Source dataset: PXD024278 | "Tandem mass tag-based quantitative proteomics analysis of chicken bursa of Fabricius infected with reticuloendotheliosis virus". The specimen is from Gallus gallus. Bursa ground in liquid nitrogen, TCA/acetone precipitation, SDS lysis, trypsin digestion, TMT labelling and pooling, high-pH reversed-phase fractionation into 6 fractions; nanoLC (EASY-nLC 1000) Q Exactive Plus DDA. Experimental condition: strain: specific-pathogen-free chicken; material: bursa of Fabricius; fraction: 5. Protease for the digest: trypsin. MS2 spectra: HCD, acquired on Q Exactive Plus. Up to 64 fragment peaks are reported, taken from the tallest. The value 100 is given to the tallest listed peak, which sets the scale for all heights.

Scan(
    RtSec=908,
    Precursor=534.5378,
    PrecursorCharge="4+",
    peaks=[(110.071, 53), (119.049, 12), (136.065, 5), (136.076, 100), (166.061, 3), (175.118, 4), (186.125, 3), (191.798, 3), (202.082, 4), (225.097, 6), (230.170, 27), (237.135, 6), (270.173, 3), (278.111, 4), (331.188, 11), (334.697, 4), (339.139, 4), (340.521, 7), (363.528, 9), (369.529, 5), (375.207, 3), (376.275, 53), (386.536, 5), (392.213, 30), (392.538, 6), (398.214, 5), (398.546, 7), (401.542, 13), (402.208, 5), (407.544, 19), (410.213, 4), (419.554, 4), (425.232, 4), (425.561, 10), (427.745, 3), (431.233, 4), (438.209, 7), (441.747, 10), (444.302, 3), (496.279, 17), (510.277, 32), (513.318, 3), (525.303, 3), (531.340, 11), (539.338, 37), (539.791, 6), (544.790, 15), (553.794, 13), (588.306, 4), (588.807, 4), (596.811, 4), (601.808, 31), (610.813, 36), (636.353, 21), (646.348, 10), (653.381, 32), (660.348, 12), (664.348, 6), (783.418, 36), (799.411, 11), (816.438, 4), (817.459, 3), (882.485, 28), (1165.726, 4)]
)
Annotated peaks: 110.071 imm. H, 136.076 imm. Y, 202.082 SN internal, 225.097 SH internal, 230.170 whole tag, 237.135 VH internal, 270.173 y(2)²⁺, 278.111 YN internal, 334.697 b(4)²⁺, 339.139 HSN internal, 340.521 b(7)³⁺, 369.529 b(8)³⁺, 376.275 y(1), 392.213 b(5)²⁺, 407.544 b(9)³⁺, 438.209 VHSN internal, 441.747 b(6)²⁺, 444.302 b(2), 510.277 b(7)²⁺, 513.318 b(3)-H2O, 539.338 y(2), 544.790 b(8)-H2O²⁺, 553.794 b(8)²⁺, 601.808 b(9)-H2O²⁺, 610.813 b(9)²⁺, 636.353 y(3)-NH3, 653.381 y(3), 660.348 b(10)²⁺, 783.418 b(5), 799.411 y(4)-NH3, 816.438 y(4), 882.485 b(6)
Interpretation: (tmt)-LTSHDVHSNVYNYK(tmt)
Conf.: 99%
Could also be: none found
Modified residues: a TMT 6/10/11-plex tag on the N-terminus and a TMT 6/10/11-plex tag on K14; Formula: C90[13C]8H149N23[15N]2O28; Monoisotopic mass: 2134.1213 Da; Share of listed intensity explained: 77%; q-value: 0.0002; From protein: 60S ribosomal export protein NMD3 (NMD3, E1BTL9); Species: Gallus gallus; Precursor neutral mass: 2134.122 Da